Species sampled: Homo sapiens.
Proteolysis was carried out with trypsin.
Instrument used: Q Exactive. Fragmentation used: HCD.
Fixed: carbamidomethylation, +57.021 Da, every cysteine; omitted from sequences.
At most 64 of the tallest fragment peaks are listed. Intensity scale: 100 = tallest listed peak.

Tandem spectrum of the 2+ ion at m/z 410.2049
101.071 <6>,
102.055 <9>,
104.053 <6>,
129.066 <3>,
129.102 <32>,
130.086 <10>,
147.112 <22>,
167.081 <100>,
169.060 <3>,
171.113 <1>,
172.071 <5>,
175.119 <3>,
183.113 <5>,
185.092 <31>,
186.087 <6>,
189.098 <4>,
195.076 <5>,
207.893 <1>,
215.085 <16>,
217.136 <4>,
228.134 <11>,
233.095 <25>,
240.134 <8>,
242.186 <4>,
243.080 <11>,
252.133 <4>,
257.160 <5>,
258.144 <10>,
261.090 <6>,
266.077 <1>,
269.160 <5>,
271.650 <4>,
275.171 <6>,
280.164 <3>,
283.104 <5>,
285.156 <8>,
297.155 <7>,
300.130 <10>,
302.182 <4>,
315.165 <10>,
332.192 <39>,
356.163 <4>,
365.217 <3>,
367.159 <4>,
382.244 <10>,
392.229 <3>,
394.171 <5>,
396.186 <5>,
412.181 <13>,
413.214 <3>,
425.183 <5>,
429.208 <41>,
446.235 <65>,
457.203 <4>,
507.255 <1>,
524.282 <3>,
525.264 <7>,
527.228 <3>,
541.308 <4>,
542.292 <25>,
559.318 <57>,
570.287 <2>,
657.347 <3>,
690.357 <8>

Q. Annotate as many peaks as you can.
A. 101.071 (imm(Q)), 102.055 (a1), 104.053 (imm(M)), 129.102 (y1-H2O), 130.086 (y1-NH3), 147.112 (y1), 172.071 (internal NG), 186.087 (internal GQ), 228.134 (internal LN), 233.095 (a2), 243.080 (b2-H2O), 257.160 (y2-H2O), 258.144 (y2-NH3), 261.090 (b2), 271.650 (y5-NH3(2+)), 275.171 (y2), 280.164 (y5(2+)), 285.156 (internal LNG), 300.130 (internal NGQ), 315.165 (y3-NH3), 332.192 (y3), 356.163 (b3-H2O), 413.214 (internal LNGQ), 429.208 (y4-NH3), 446.235 (y4), 527.228 (b5-H2O), 542.292 (y5-NH3), 559.318 (y5), 690.357 (y6)

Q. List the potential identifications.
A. EMLNGQK
Certainty: 99%
Also possible: n/a